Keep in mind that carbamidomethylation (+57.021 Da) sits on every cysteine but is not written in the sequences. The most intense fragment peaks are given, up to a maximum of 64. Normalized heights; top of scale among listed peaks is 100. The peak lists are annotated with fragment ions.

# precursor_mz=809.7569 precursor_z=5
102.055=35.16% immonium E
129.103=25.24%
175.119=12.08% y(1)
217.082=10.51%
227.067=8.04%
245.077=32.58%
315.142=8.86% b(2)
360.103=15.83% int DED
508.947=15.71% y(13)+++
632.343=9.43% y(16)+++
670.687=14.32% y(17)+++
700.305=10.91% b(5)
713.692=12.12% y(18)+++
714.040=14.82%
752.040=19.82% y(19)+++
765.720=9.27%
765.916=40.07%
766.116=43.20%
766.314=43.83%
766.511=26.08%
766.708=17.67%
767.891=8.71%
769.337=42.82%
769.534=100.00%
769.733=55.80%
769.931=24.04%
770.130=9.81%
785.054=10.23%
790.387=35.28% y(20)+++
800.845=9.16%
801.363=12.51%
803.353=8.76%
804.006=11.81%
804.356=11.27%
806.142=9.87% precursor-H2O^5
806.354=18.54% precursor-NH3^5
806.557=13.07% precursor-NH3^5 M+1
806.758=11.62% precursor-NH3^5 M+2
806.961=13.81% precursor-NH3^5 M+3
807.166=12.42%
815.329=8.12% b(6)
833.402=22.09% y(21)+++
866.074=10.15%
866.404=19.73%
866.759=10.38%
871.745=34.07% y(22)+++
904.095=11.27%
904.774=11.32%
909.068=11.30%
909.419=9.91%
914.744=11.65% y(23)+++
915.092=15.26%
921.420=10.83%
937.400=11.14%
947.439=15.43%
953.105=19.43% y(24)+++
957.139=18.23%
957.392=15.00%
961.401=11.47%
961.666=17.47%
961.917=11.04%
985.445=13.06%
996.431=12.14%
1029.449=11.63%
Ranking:
* WQEQQDEDEDEDEDDEDEQIP[Oxidation]SHPPRRPSHGKR 5%
* WQEQQDEDEDEDEDDEDEQIPSHPP[Oxidation]RRPSHGKR 5%
* WQEQQDEDEDEDEDDEDEQIPSHPPRRP[Oxidation]SHGKR 5%
* WQEQQDEDEDEDEDDEDEQIPSHP[Oxidation]PRRPSHGKR 5%
Neutral mass: 4043.748 Da

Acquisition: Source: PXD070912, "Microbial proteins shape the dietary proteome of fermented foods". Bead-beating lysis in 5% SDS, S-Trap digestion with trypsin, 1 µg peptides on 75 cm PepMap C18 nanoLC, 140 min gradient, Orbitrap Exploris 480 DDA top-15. Recorded for this sample: material: tempeh; extract: SDS lysate, S-Trap tryptic peptides. The digestion used trypsin. Instrument: Orbitrap Exploris 480; fragmentation: HCD.